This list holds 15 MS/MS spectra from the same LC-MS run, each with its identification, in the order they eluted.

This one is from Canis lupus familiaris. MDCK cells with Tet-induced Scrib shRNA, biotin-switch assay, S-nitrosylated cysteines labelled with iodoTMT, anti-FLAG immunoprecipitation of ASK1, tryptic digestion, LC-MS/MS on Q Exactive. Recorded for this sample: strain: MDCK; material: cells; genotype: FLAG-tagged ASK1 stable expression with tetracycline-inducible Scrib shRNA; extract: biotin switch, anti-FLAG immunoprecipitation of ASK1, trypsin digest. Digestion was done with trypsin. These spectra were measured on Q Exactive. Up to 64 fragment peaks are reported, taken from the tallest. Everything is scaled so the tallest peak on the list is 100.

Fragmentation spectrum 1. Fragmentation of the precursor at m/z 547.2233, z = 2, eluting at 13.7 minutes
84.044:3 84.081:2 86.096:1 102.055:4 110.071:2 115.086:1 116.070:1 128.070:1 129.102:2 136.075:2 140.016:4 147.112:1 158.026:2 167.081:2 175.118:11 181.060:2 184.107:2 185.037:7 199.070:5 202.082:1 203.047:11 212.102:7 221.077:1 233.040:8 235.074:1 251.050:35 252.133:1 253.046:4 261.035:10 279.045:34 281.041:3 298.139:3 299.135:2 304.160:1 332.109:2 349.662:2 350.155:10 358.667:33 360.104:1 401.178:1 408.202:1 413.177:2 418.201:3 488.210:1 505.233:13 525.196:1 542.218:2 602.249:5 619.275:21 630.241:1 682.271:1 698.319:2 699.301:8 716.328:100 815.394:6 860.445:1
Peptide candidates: {"EC[+45.9877]VPNSNER": "90%"}
Protein's organism: Bos taurus
Fragment annotation: 716.328 [y6], 251.050 [a2], 279.045 [b2], 358.667 [y6^2+], 619.275 [y5], 505.233 [y4], 175.118 [y1], 261.035 [b2-18], 350.155 [y6-17^2+], 699.301 [y6-17], 212.102 [internal-PN], 815.394 [y7], 602.249 [y5-17], 102.055 [a1], 84.044 [imm. E-18], 418.201 [y3], 349.662 [y6-18^2+], 698.319 [y6-18], 413.177 [internal-PNSN], 184.107 [internal-PN-28], 542.218 [internal-PNSNE], 299.135 [internal-PNS], 202.082 [internal-NS], 304.160 [y2], 408.202 [y7^2+], 401.178 [y3-17], 488.210 [y4-17], 360.104 [b3-18]

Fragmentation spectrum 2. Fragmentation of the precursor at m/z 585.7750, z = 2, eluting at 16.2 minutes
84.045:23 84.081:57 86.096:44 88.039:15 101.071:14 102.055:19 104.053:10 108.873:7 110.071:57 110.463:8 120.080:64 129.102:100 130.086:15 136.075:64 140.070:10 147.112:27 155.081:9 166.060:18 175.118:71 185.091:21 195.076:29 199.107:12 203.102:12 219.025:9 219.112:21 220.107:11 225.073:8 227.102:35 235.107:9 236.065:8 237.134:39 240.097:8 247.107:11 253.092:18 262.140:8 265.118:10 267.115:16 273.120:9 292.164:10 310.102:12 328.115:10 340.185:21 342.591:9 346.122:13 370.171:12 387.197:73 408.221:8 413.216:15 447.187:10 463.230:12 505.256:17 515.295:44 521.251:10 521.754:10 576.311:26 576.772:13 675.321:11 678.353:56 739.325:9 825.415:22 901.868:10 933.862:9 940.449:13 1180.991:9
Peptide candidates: {"ETDFYKPDR": "99%"}
Elemental formula: C52H75N13O18 | Intensity explained: 45% | Protein's organism: Canis lupus
Fragment annotation: 387.197 [y3], 175.118 [y1], 120.080 [imm. F], 136.075 [imm. Y], 84.081 [imm. K-17], 678.353 [y5], 515.295 [y4], 84.045 [imm. E-18], 825.415 [y6], 102.055 [a1], 413.216 [y6^2+], 88.039 [imm. D], 940.449 [y7], 346.122 [b3], 576.772 [p-18^2+], 370.171 [y3-17], 203.102 [a2], 328.115 [b3-18], 521.754 [y8^2+ 13C], 521.251 [y8^2+], 273.120 [y2-17]

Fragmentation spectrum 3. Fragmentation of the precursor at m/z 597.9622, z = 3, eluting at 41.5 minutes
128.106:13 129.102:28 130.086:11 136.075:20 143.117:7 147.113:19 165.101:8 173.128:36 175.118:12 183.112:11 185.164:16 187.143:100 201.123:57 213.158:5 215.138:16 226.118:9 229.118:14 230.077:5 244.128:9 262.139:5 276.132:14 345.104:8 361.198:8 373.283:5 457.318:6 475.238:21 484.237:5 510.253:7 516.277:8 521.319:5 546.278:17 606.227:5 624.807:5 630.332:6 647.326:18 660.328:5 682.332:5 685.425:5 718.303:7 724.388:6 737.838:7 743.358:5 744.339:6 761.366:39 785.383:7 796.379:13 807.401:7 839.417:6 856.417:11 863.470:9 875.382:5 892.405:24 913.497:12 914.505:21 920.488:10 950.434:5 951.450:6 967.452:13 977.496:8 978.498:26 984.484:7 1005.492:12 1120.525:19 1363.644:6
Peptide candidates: {"VTVEDKDLMNTANWR": "99%"}
Elemental formula: C76H122N22O26S | Intensity explained: 39%
Fragment annotation: 201.123 [b2], 761.366 [y6], 173.128 [a2], 892.405 [y7], 475.238 [y3], 1120.525 [y9], 647.326 [y5], 546.278 [y4], 796.379 [y13^2+], 175.118 [y1], 1005.492 [y8], 183.112 [b2-18], 361.198 [y2], 737.838 [y12-18^2+], 744.339 [y6-17], 1363.644 [y11], 682.332 [y11^2+], 875.382 [y7-17], 624.807 [y10^2+], 743.358 [y6-18]

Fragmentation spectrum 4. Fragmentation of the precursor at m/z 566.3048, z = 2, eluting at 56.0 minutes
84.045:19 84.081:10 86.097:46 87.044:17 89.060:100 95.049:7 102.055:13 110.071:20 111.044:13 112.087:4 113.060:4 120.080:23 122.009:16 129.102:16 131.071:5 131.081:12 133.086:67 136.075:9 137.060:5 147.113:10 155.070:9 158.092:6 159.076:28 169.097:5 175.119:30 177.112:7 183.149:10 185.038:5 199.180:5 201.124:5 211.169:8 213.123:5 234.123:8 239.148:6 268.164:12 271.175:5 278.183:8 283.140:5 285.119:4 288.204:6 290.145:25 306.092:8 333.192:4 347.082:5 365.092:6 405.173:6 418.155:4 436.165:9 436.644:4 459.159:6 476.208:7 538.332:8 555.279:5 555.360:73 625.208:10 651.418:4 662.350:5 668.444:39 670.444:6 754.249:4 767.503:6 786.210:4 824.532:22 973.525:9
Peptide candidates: {"TGC[+45.9877]GVLPAVLR": "90%"}
Protein's organism: Canis lupus
Fragment annotation: 555.360 [y5], 86.097 [imm. L/I], 668.444 [y6], 175.119 [y1], 159.076 [b2], 824.532 [y8], 268.164 [internal-PAV], 131.081 [a2], 973.525 [y9], 306.092 [internal-C[+45.9877]GV], 538.332 [y5-17], 278.183 [y5^2+], 158.092 [y1-17], 365.092 [b4], 288.204 [y2], 347.082 [b4-18], 271.175 [y2-17], 112.087 [imm. R-17], 651.418 [y6-17]

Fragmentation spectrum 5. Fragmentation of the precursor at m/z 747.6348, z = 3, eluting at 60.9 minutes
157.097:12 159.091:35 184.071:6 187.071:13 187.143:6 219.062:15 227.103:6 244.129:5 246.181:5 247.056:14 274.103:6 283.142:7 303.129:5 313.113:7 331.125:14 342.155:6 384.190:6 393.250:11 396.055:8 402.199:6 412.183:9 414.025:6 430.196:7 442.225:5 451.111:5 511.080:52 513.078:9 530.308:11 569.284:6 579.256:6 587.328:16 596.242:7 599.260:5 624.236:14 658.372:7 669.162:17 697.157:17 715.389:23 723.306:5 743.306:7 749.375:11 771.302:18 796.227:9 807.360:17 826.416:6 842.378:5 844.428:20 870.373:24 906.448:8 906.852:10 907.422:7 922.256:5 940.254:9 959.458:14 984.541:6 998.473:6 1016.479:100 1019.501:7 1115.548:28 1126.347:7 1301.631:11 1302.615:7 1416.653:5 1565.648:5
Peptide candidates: {"VGSGEPC[+45.9877]C[+45.9877]DWVGDEGAGHFVK": "90%"}
Protein's organism: Canis lupus
Fragment annotation: 1016.479 [y10], 511.080 [internal-PC[+45.9877]C[+45.9877]D], 159.091 [imm. W], 1115.548 [y11], 715.389 [y7], 844.428 [y8], 697.157 [internal-PC[+45.9877]C[+45.9877]DW], 587.328 [y5], 219.062 [internal-PC[+45.9877]-28], 247.056 [internal-PC[+45.9877]], 331.125 [internal-GSGE], 959.458 [y9], 187.071 [internal-GE], 157.097 [b2], 393.250 [y3], 530.308 [y4], 1301.631 [y12], 412.183 [b5-18], 796.227 [internal-PC[+45.9877]C[+45.9877]DWV], 396.055 [internal-PC[+45.9877]C[+45.9877]], 1126.347 [b10], 283.142 [b4-18], 658.372 [y6], 430.196 [b5], 414.025 [internal-C[+45.9877]C[+45.9877]D], 402.199 [a5], 998.473 [y10-18], 342.155 [internal-GHF], 227.103 [internal-EP], 826.416 [y8-18], 274.103 [internal-SGE], 244.129 [b3], 246.181 [y2], 922.256 [b9-18], 1416.653 [y13], 1565.648 [y14], 451.111 [internal-C[+45.9877]DW]

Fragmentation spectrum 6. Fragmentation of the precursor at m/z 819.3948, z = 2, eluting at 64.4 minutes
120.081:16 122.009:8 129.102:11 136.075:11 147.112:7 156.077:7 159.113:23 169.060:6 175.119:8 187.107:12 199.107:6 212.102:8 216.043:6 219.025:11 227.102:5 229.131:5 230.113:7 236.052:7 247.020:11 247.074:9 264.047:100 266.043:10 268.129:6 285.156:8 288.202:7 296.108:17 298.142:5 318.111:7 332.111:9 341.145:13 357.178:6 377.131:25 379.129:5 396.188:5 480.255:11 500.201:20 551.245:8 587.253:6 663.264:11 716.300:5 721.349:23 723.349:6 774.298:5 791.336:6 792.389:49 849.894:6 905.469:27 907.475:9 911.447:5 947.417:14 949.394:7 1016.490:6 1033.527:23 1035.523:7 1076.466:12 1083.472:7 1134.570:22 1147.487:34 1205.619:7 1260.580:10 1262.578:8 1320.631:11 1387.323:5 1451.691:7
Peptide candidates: {"SVMDATQIAGLNC[+45.9877]LR": "90%"}
Protein's organism: Canis lupus
Fragment annotation: 792.389 [y7], 905.469 [y8], 377.131 [internal-LNC[+45.9877]], 159.113 [a2], 721.349 [y6], 1033.527 [y9], 1134.570 [y10], 187.107 [b2], 1320.631 [y12], 285.156 [internal-GLN], 175.119 [y1], 551.245 [y4], 1451.691 [y13], 1205.619 [y11], 288.202 [y2], 318.111 [internal-MDA], 1016.490 [y9-17], 587.253 [b6-18], 716.300 [b7-17]

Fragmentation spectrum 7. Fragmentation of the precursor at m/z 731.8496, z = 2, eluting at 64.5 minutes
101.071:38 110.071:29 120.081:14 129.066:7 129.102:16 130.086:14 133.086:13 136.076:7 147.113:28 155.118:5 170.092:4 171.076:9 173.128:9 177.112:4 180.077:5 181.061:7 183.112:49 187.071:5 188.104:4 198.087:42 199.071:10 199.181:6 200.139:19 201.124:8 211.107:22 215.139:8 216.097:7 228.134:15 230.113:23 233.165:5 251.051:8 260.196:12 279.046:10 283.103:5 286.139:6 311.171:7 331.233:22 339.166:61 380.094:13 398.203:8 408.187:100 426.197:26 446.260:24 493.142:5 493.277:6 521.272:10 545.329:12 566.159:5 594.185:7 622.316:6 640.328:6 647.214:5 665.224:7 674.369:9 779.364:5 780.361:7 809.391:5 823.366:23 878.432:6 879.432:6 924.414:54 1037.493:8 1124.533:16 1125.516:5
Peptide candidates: {"[-17.0265]-QVQSLTC[+45.9877]EVDALK": "90%"}
Fragment annotation: 408.187 [b4-18], 339.166 [b3], 924.414 [y8], 183.112 [a2], 198.087 [internal-QS-18], 101.071 [imm. Q], 147.113 [y1], 426.197 [b4], 446.260 [y4], 823.366 [y7], 211.107 [b2], 331.233 [y3], 200.139 [internal-VQ-28], 129.102 [y1-18], 1124.533 [y10], 228.134 [internal-VQ], 130.086 [y1-17], 380.094 [internal-TC[+45.9877]E], 545.329 [y5], 260.196 [y2], 279.046 [internal-C[+45.9877]E], 521.272 [b5-18], 173.128 [internal-SL-28], 674.369 [y6], 215.139 [internal-LT], 201.124 [internal-SL], 1037.493 [y9], 398.203 [a4], 251.051 [internal-TC[+45.9877]], 216.097 [internal-QS], 311.171 [a3], 622.316 [b6-18], 286.139 [internal-VDA], 640.328 [b6], 187.071 [internal-DA], 493.142 [internal-C[+45.9877]EVD], 188.104 [internal-QS-28]

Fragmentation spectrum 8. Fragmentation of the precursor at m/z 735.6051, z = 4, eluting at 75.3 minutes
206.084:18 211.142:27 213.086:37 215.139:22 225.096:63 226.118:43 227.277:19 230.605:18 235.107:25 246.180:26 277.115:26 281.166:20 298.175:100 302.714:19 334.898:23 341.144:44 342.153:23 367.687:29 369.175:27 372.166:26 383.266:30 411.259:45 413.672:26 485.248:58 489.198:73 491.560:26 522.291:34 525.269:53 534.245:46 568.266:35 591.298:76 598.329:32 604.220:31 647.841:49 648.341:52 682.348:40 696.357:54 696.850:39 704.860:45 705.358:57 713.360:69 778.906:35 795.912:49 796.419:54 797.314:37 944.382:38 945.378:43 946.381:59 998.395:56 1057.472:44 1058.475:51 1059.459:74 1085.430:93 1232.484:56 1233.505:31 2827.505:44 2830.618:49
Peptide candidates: {"HSFLLDKPQDLNISVFSC[+45.9877]DPDFEVK": "90%"}
Fragment annotation: 1085.430 [y9], 591.298 [b10^2+], 489.198 [internal-PDFE], 713.360 [b6], 225.096 [b2], 485.248 [b4], 705.358 [b12^2+ 13C], 998.395 [y8], 1232.484 [y10], 796.419 [b14-17^2+], 696.357 [b12-17^2+], 525.269 [b9-17^2+], 648.341 [b11^2+ 13C], 647.841 [b11^2+], 795.912 [b14-18^2+], 704.860 [b12^2+], 341.144 [internal-PQD], 568.266 [internal-PQDLN], 522.291 [y4], 598.329 [b5], 367.687 [y6^2+], 246.180 [y2], 372.166 [b3]

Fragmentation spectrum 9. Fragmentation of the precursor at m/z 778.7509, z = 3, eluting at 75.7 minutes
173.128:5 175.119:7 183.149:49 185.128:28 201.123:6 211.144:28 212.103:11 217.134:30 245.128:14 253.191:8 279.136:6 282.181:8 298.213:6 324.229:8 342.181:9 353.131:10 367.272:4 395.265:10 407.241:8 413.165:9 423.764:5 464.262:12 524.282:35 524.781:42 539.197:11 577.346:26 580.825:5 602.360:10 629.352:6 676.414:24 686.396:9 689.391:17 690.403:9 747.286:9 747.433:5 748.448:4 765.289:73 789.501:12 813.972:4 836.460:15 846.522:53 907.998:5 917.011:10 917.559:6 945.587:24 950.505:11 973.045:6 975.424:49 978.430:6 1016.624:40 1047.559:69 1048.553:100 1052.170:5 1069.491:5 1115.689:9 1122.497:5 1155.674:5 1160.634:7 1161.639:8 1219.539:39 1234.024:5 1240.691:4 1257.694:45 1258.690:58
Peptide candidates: {"AVVHGIVLGVAVPFPIPEADGC[+45.9877]K": "90%"}
Fragment annotation: 765.289 [y7], 846.522 [b9], 975.424 [y9], 1016.624 [b11], 1219.539 [y11], 577.346 [b6], 945.587 [b10], 676.414 [b7], 464.262 [b5], 789.501 [b8], 539.197 [y5], 353.131 [y3], 1115.689 [b12], 413.165 [internal-PEAD], 747.286 [y7-18], 342.181 [internal-PFP], 407.241 [b4], 423.764 [b9^2+], 1122.497 [y10]
Another precursor seems to contribute: IALPLPNFSSLNLR (2+), giving 175.119 [y1], 185.128 [b2], 298.213 [b3], 395.265 [b4], 602.360 [y5], 689.391 [y6], 836.460 [y7], 950.505 [y8], 1047.559 [y9], 1160.634 [y10], 1257.694 [y11]

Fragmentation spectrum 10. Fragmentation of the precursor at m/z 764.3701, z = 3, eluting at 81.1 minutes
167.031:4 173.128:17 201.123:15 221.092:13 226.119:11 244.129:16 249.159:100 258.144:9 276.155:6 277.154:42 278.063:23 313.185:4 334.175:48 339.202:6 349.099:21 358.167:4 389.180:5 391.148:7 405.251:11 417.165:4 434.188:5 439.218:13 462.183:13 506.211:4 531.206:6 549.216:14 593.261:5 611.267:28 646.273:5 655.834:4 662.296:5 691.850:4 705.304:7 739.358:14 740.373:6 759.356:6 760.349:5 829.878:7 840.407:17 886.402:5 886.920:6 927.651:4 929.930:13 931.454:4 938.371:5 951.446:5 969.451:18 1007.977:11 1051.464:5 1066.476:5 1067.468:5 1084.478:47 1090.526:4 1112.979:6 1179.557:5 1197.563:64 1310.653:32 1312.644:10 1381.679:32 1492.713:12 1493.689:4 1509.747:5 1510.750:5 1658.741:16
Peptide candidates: {"LYGVSLC[+45.9877]QAILDETKGDYEK": "90%"}
Fragment annotation: 249.159 [a2], 1197.563 [y10], 334.175 [b3], 1084.478 [y9], 277.154 [b2], 1310.653 [y11], 1381.679 [y12], 611.267 [y5], 278.063 [internal-C[+45.9877]Q], 349.099 [internal-C[+45.9877]QA], 969.451 [y8], 173.128 [internal-SL-28], 840.407 [y7], 244.129 [internal-GVS], 1658.741 [y14], 201.123 [internal-SL], 739.358 [y6], 462.183 [internal-LC[+45.9877]QA], 221.092 [internal-YG], 439.218 [y3], 929.930 [y16^2+], 1492.713 [y13-17], 1007.977 [y18^2+], 226.119 [internal-GVS-18], 258.144 [y2-18], 829.878 [y14^2+], 391.148 [internal-LC[+45.9877]Q], 276.155 [y2], 1510.750 [y13 13C], 593.261 [y5-18], 1179.557 [y10-18], 1509.747 [y13], 951.446 [y8-18], 1066.476 [y9-18], 313.185 [internal-QAI], 655.834 [y11^2+]

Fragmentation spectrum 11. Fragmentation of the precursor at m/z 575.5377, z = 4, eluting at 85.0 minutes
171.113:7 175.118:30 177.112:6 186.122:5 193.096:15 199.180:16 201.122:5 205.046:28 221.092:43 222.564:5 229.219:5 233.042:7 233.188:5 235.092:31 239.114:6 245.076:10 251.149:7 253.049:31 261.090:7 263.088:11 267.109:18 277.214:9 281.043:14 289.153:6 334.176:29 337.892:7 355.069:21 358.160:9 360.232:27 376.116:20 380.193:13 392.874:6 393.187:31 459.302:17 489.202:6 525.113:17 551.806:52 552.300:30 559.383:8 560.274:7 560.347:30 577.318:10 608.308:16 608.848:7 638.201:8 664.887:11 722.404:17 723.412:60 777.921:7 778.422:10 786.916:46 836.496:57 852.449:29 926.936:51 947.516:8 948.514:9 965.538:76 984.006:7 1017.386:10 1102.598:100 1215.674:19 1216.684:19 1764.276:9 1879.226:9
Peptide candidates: {"YGIIC[+45.9877]MEDLIHEIYTVGKR": "90%"}
Fragment annotation: 1102.598 [y9], 965.538 [y8], 723.412 [y6], 836.496 [y7], 551.806 [y9^2+], 926.936 [y15^2+], 786.916 [y13^2+], 221.092 [b2], 235.092 [internal-IC[+45.9877]-28], 253.049 [internal-C[+45.9877]M-28], 560.347 [y5], 175.118 [y1], 334.176 [b3], 852.449 [y14^2+], 360.232 [y3], 376.116 [internal-MED], 1216.684 [y10 13C], 1215.674 [y10], 267.109 [internal-HE], 459.302 [y4], 722.404 [y12^2+], 525.113 [internal-C[+45.9877]MED], 193.096 [a2], 281.043 [internal-C[+45.9877]M], 380.193 [internal-IHE], 263.088 [internal-IC[+45.9877]], 664.887 [y11^2+], 245.076 [internal-ED], 778.422 [y13-18^2+ 13C], 358.160 [internal-EDL], 948.514 [y8-17], 947.516 [y8-18], 777.921 [y13-18^2+], 261.090 [internal-ME], 171.113 [internal-GI], 251.149 [internal-IH], 239.114 [internal-HE-28], 489.202 [internal-MEDL], 186.122 [internal-GK], 201.122 [internal-TV]

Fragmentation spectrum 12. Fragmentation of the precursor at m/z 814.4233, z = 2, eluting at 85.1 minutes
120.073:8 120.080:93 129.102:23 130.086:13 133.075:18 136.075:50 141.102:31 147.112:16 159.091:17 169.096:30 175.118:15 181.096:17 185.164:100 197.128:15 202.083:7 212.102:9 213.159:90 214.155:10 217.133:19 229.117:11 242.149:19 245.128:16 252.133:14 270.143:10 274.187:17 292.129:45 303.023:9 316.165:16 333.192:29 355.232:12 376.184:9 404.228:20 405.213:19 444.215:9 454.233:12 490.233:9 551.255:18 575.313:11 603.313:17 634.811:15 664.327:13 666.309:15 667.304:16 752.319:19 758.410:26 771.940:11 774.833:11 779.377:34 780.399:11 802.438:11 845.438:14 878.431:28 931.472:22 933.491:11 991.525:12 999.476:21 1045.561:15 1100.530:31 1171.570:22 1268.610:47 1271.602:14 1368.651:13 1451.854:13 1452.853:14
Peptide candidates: {"VLFPATGYLC[+45.9877]LAWK": "90%"}
Fragment annotation: 185.164 [a2], 120.080 [imm. F], 213.159 [b2], 136.075 [imm. Y], 1268.610 [y11], 141.102 [internal-PA-28], 1100.530 [y9], 169.096 [internal-PA], 333.192 [y2], 129.102 [y1-18], 1171.570 [y10], 999.476 [y8], 404.228 [y3], 217.133 [internal-FP-28], 603.313 [internal-PATGYL], 159.091 [imm. W], 147.112 [y1], 245.128 [internal-FP], 316.165 [y2-17], 634.811 [y11^2+], 666.309 [y5], 252.133 [internal-PAT-18], 130.086 [y1-17], 270.143 [internal-PAT]

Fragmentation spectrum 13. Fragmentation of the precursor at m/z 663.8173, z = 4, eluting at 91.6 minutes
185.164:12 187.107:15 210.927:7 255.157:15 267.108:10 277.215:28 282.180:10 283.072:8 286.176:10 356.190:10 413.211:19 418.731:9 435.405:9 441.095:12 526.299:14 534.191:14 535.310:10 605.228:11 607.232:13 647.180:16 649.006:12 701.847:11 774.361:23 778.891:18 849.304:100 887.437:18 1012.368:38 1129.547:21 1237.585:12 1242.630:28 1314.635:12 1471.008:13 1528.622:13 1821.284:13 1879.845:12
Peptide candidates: {"RMPC[+45.9877]AEDYLSVVLNQLC[+45.9877]VLHEK": "90%"}
Protein's organism: Homo sapiens
Fragment annotation: 849.304 [b7], 1012.368 [b8], 1242.630 [y10], 774.361 [y6], 1129.547 [y9], 413.211 [y3], 887.437 [y7], 187.107 [internal-SV], 526.299 [y4], 534.191 [b4], 605.228 [b5], 286.176 [internal-SVV], 267.108 [internal-HE], 356.190 [internal-LNQ]

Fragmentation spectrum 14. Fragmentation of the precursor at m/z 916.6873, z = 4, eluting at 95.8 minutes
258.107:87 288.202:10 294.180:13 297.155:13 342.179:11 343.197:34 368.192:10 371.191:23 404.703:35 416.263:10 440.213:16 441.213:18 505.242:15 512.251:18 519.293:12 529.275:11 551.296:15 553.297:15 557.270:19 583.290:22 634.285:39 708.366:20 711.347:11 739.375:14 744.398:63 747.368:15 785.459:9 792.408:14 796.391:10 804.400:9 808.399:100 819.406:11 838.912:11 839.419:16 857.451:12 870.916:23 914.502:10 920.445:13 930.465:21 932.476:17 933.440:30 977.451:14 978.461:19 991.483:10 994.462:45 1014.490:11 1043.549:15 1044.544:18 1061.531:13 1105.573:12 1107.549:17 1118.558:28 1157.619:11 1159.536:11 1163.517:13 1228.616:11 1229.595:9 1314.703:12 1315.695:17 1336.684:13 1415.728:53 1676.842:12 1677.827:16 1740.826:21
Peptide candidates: {"AADIWSLGC[+45.9877]TIIEM[+15.9949]ATGKPPFYELGEPQAAM[+15.9949]FK": "90%"}
Protein's organism: Canis lupus
Fragment annotation: 808.399 [y7], 258.107 [b3], 744.398 [y7-64], 994.462 [y9], 634.285 [internal-PPFYE], 404.703 [y7^2+], 343.197 [a4], 870.916 [y15^2+], 371.191 [b4], 583.290 [y5], 930.465 [y9-64], 1740.826 [y15], 557.270 [b5], 512.251 [y4], 1044.544 [y10-64 13C], 441.213 [y3], 1107.549 [y10], 839.419 [y15-64^2+ 13C], 747.368 [internal-PPFYEL], 505.242 [internal-PPFY], 1043.549 [y10-64], 739.375 [b7-18], 297.155 [internal-PQA], 294.180 [y2], 519.293 [y5-64], 529.275 [a5], 711.347 [y6], 342.179 [internal-PPF], 838.912 [y15-64^2+], 796.391 [b8-18], 368.192 [internal-PQAA]

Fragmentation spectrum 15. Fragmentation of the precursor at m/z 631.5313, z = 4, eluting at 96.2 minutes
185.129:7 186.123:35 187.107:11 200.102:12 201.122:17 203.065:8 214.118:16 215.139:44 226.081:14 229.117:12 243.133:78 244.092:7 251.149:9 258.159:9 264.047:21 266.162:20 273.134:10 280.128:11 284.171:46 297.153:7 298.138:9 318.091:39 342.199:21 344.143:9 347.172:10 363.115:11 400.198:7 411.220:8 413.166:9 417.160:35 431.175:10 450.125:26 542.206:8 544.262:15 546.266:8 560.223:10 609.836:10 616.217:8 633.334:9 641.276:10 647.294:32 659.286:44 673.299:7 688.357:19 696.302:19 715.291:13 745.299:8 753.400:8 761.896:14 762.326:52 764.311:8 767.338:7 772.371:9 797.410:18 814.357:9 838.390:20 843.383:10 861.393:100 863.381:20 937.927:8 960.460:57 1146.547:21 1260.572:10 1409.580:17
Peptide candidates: {"LEVSDDLENVC[+45.9877]NWVVDTC[+45.9877]LHK": "90%"}
Protein's organism: Canis lupus
Fragment annotation: 861.393 [y7], 243.133 [b2], 960.460 [y8], 762.326 [y6], 284.171 [y2], 659.286 [b6], 215.139 [a2], 318.091 [internal-SDD], 417.160 [internal-VSDD], 186.123 [internal-NV-28], 647.294 [y5], 450.125 [internal-C[+45.9877]NW], 1146.547 [y9], 342.199 [b3], 264.047 [internal-C[+45.9877]N], 266.162 [y2-18], 201.122 [internal-EV-28], 1409.580 [y11], 214.118 [internal-NV], 544.262 [b5], 226.081 [internal-EN-18], 229.117 [internal-EV], 363.115 [internal-NVC[+45.9877]], 187.107 [internal-VS], 843.383 [y7-18], 1260.572 [y10], 431.175 [internal-EVSD], 641.276 [b6-18], 251.149 [internal-LH], 344.143 [internal-DDL], 772.371 [b7], 203.065 [internal-SD], 745.299 [y6-17], 411.220 [b4-18], 244.092 [internal-EN], 400.198 [internal-NWV]